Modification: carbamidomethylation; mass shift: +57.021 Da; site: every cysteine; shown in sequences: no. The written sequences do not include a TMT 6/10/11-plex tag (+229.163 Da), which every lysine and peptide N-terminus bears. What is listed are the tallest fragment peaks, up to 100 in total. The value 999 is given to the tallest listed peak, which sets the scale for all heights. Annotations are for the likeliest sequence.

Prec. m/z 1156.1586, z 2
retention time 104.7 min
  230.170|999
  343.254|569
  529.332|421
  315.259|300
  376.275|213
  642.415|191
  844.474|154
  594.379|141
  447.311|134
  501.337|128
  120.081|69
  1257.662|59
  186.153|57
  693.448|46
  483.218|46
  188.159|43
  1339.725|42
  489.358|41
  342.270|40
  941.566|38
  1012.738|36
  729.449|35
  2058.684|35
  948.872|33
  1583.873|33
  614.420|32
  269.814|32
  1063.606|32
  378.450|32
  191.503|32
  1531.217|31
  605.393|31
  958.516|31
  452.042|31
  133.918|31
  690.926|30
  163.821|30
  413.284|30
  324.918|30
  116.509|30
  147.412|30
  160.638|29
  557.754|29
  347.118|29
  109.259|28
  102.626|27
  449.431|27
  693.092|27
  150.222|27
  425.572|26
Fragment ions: whole tag = 230.170, b1 = 343.254, b2 = 529.332, a1 = 315.259, y1 = 376.275, b3 = 642.415, b5 = 844.474, y3 = 594.379, y2 = 447.311, a2 = 501.337, imm. F = 120.081, b10 = 1257.662, y4 = 693.448, y6 = 941.566, b4 = 729.449, a3 = 614.420, b7 = 958.516
Interpretation: IWISN(deam)GGLADIFTVFAK
Certainty: 99%
Other candidates: none found
PTMs: deamidation on N5 | Molecular formula: C105[13C]8H173N21[15N]2O28 | Calculated mass: 2310.3030 Da | Error: -0.1 ppm | Share of listed intensity explained: 77% | Cleavages seen: 12 of 16 | Observed mass: 2310.303 Da | Residues the ladder does not order: L8-D10, F12-T13

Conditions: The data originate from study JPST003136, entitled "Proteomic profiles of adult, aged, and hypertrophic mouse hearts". Source organism: Mus musculus. Experimental condition: strain: C57BL/6J; material: heart left ventricle. Enzyme: trypsin. The peptide ions were fragmented by HCD; the mass spectrometer was Q Exactive.